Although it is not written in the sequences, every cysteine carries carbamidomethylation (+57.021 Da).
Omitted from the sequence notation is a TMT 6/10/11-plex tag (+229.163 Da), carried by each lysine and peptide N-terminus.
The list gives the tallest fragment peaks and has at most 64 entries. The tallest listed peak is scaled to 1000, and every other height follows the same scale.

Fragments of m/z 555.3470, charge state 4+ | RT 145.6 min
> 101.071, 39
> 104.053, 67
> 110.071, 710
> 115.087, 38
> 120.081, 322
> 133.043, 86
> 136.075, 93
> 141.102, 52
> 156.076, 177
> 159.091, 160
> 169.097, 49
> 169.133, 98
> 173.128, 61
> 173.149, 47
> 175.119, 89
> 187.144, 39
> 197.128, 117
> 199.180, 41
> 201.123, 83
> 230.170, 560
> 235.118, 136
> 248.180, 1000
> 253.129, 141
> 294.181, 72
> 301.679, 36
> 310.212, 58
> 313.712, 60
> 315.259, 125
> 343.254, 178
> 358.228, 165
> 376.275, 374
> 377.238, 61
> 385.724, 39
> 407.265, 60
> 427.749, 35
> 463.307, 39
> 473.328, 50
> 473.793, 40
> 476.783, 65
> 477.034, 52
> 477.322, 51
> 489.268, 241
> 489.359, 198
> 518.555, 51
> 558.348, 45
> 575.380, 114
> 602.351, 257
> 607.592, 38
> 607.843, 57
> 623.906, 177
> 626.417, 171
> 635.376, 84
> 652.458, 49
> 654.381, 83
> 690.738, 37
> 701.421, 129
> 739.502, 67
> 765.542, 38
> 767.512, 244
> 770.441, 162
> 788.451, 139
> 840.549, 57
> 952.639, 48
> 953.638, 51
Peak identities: y1 +K at 376.275, y2 +L at 489.359, y3 +H at 626.417, y3++ at 313.712, y4 +L at 739.502, y5 +T at 840.549, y6 +L at 953.638, y6++ at 477.322, y8++ +PV at 575.380, y9++ +P at 623.906, b1 +Q at 358.228, b2 +M at 489.268, b3 +L at 602.351, b4 +V at 701.421, b5 +S at 788.451, b5-H2O at 770.441, PPV internal at 294.181, PVL internal at 310.212, PPVL internal at 407.265, Imm-Q at 101.071, Imm-M at 104.053, Imm-H at 110.071, tag ion at 230.170
First choice: QMLVSLAPPVLTLHLK
Match probability: 0.99
Alternatives: nothing close
Mods: only the fixed ones
Calculated mass: 2217.3689 Da
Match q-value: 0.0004
Organism: Mus musculus
Measured neutral mass: 2217.359 Da
Stretches of unproven order: L6-A7, P9-V10

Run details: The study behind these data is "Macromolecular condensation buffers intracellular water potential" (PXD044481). Sample source (organism): Mus musculus. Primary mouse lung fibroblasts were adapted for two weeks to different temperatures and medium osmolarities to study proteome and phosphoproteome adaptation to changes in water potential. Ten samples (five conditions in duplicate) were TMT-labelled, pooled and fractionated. Sample details: material: primary lung fibroblasts; tmt channels: control, hypoosmotic, hyperosmotic, low temperature, high temperature (duplicates) mixed in one run. The proteins underwent trypsin digestion. Instrument = Q Exactive; fragmentation = HCD.